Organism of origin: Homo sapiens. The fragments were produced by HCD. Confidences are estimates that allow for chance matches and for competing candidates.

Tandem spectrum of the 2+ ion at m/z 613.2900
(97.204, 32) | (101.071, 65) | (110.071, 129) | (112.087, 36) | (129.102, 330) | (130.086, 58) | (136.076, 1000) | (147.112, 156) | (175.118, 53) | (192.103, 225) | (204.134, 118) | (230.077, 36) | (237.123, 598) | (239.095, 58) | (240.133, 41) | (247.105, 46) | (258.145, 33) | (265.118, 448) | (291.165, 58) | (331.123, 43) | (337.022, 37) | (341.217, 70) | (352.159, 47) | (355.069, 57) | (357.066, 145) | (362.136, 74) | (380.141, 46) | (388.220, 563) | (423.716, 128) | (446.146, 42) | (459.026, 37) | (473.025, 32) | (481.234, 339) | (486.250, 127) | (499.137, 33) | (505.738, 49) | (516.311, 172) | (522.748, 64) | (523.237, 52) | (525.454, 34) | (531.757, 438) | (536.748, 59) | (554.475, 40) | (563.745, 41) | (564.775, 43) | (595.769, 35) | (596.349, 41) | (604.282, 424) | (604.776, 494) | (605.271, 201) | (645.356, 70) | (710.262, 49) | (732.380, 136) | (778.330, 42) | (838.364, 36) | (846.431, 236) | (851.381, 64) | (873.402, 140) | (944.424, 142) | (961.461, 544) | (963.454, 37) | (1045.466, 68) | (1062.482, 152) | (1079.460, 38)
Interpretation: YTDNSEKPSGK - 99%
Chemical formula: C51H80N14O21
Monoisotopic mass: 1224.5622 Da
Intensity explained: 76%
Measured neutral mass: 1224.565 Da
Order not shown by the fragments: none
Fragment matches: {"y1+": 147.112, "y2+": 204.134, "y3+": 291.165, "y4+": 388.220, "y5+": 516.311, "y6+": 645.356, "y7+": 732.380, "y8+": 846.431, "y8++": 423.716, "y9+": 961.461, "y9++": 481.234, "y10++": 531.757, "b2+": 265.118, "b3+": 380.141, "b6+": 710.262, "b7+": 838.364, "b10+": 1079.460, "y1-H2O+": 129.102, "y1-NH3+": 130.086, "y9-NH3+": 944.424, "y10-NH3+": 1045.466, "y10-H2O++": 522.748, "y10-NH3++": 523.237, "b2-H2O+": 247.105, "b3-H2O+": 362.136, "a2+": 237.123, "parent-H2O++": 604.282, "parent-NH3++": 604.776, "int DN": 230.077, "int EK-H2O": 240.133, "int EK": 258.145, "int TDN": 331.123, "imm. Y": 136.076}